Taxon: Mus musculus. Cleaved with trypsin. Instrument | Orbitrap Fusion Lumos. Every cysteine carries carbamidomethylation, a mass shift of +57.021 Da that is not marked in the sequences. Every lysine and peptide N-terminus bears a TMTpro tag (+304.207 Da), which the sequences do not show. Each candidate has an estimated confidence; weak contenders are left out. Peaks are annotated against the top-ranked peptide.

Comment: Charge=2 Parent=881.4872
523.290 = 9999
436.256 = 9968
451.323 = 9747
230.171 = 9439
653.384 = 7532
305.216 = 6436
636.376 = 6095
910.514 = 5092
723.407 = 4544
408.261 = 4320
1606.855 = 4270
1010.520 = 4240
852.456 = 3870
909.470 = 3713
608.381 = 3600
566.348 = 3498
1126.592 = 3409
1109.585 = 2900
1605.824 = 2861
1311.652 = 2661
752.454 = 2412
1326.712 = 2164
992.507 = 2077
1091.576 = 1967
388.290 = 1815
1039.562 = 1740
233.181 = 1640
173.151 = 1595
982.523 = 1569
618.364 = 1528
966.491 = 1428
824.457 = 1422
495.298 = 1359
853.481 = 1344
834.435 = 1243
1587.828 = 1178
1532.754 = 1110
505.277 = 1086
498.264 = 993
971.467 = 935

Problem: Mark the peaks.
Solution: {"b2": 523.29, "b1": 436.26, "y1": 451.32, "y3": 653.38, "cleaved tag": 305.22, "b3": 636.38, "y6": 910.51, "b4": 723.41, "a1": 408.26, "b7": 1010.52, "b5": 852.46, "b6": 909.47, "a3": 608.38, "y2": 566.35, "y8": 1126.59, "b8": 1109.59, "b10": 1311.65, "y4": 752.45, "y10": 1326.71, "b7-H2O": 992.51, "b8-H2O": 1091.58, "y7": 1039.56, "a7": 982.52, "b3-H2O": 618.36, "a5": 824.46, "a2": 495.30, "b5-H2O": 834.44, "b2-H2O": 505.28}

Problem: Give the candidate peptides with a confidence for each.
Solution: MSISEGTVSDK
Estimated confidence: 0.99